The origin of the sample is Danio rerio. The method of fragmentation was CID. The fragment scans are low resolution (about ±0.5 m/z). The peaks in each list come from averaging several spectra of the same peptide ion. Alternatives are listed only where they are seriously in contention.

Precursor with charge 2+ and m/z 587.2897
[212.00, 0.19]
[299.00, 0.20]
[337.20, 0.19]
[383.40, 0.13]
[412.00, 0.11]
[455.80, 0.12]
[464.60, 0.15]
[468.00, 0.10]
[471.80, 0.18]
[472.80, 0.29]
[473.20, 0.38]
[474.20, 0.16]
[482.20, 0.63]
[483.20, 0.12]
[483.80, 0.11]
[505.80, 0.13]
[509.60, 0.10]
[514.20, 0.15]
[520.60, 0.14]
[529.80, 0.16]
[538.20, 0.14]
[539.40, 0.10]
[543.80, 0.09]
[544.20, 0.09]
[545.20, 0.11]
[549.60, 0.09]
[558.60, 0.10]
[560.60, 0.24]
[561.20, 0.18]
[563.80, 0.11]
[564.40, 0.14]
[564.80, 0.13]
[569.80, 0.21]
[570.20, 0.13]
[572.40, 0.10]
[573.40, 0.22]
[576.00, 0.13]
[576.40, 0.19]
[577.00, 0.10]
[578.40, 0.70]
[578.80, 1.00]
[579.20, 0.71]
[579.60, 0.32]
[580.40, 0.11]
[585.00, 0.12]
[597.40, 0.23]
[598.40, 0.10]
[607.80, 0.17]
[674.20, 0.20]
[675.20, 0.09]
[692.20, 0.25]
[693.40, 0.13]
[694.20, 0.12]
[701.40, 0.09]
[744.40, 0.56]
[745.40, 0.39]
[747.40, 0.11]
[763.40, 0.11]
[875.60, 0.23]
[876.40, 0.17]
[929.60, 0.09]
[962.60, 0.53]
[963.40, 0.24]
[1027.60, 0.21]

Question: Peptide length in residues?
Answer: 10 residues in total.

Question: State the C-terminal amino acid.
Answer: It is lysine (K).

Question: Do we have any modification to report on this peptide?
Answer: No reportable modification.

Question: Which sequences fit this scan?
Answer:
- PNSMFDVHVK	near certain

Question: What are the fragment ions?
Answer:
- y3, 383.40
- y4, 482.20
- y5, 597.40
- y6, 744.40
- y7, 875.60
- y8, 962.60
- b2, 212.00
- b3, 299.00
- b6, 692.20
- b9, 1027.60
- b6-H2O, 674.20
- precursor-H2O++, 578.40
- precursor-NH3++, 579.20
- y4 iso1, 483.20
- y5 iso1, 598.40
- y7 iso1, 876.40
- y8 iso1, 963.40

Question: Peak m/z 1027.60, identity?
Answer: The annotation at m/z 1027.60 is b9, which stands for the first 9 residues (PNSMFDVHV), charge 1+.

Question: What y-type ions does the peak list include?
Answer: y3, y4, y5, y6, y7 and y8.

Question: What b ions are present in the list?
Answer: b2, b3, b6 and b9.